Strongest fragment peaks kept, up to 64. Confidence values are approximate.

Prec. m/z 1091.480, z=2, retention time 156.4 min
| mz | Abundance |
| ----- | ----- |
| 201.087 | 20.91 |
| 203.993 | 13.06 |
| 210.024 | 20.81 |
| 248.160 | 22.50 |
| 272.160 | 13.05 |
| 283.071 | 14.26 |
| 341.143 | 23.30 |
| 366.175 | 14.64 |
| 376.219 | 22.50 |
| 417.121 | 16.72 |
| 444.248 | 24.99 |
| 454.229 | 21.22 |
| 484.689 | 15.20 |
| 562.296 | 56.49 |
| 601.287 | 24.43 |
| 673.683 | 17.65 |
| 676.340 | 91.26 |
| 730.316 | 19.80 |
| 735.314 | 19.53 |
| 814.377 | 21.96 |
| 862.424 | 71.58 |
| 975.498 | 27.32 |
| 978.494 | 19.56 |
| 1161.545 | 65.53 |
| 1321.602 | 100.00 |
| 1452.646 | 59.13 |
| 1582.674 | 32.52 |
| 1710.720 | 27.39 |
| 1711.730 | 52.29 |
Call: AETGLEEMC(cam)ADLWNWQTK
Est. probability: 0.99
Modified residues: carbamidomethylation on C9; Intensity explained: 69%; Backbone bonds with an ion: 11 of 17; Precursor neutral mass: 2180.945 Da; Order taken from the database: A1-E2, T3-L5, C9-D11, T17-K18
Interpreted peaks:
248.16 y2
376.22 y3
562.30 y4
676.34 y5
862.42 y6
975.50 y7
1321.60 y10
1452.65 y11
1710.72 y13
201.09 b2
601.29 b6
730.32 b7
341.14 b4-H2O
454.23 b5-H2O
272.16 int. TGL
1711.73 y13 M+1

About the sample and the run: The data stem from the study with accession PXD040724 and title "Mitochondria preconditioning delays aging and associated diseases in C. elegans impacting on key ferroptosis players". Species sampled: Caenorhabditis elegans. Sample details: material: whole worms; extract: tryptic digest of worm lysate. Digestion enzyme: trypsin. Tandem mass spectra were obtained on Q Exactive.